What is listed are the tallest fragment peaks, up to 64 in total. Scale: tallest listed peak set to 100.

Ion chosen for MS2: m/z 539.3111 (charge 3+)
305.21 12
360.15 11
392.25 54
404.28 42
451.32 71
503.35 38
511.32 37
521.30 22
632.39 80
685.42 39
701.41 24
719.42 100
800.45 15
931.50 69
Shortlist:
* (+304.21)-VVESPDFSK(+304.21) (firm)
Explained intensity: 82%
Backbone bonds with an ion: 7 of 8
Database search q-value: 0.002
Neutral mass: 1614.911 Da
Residues whose order the peaks leave open: F7-S8
Identified fragments:
305.21 12 intact tag
360.15 11 internal-PDF
392.25 54 ?
404.28 42 b1
451.32 71 y1
503.35 38 b2
511.32 37 ?
521.30 22 ?
632.39 80 b3
685.42 39 y3
701.41 24 b4-H2O
719.42 100 b4
800.45 15 y4
931.50 69 b6

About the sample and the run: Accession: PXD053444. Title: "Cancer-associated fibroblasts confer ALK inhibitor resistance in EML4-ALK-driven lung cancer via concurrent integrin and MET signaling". The biological material was derived from Homo sapiens. The sample: run type: fraction series; extract: whole proteome (no phospho-enrichment); tmt channels: vehicle (DMSO) or ALK inhibitor (AL1), monoculture or coculture with fibroblasts, 4 replicates each; fraction: 14. Enzyme: trypsin. The instrument used was Q Exactive.